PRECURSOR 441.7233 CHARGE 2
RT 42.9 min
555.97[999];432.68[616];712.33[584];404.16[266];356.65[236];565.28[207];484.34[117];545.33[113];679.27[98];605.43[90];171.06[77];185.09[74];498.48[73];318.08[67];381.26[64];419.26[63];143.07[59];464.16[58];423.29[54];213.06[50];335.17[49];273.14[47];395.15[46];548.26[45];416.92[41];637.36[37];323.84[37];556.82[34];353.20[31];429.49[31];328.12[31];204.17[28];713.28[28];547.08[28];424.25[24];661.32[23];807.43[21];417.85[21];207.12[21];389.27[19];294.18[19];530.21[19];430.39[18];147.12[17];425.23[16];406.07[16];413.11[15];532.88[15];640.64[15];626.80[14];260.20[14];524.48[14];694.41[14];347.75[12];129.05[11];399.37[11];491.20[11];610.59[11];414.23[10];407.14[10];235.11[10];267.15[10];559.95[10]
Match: GLFTEMKG, probability 99%
Chemical formula: C39H63N9O12S
Calculated mass: 881.4317 Da
Error: +0.4 ppm
From protein: Xylulose kinase (xylB, A0A1M5ZXK1)
Position in protein: 485-492
Species: Butyrivibrio fibrisolvens
Measured neutral mass: 881.432 Da
Stretches of unproven order: G1-L2, K7-G8
What each peak is: 143.07 [a(2)], 171.06 [b(2)], 204.17 [y(2)], 335.17 [y(3)], 356.65 [y(6)++], 404.16 [b(7)++ or y(7)-H2O++], 419.26 [b(4)], 432.68 [precursor-H2O++], 464.16 [y(4)], 565.28 [y(5)], 661.32 [b(6)-H2O], 679.27 [b(6)], 712.33 [y(6)], 713.28 [y(6) 13C]

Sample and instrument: Experimental condition: medium: YCFA medium. Proteolysis was carried out with trypsin. Frag. method: CID. Fragment tolerance: 0.5 m/z.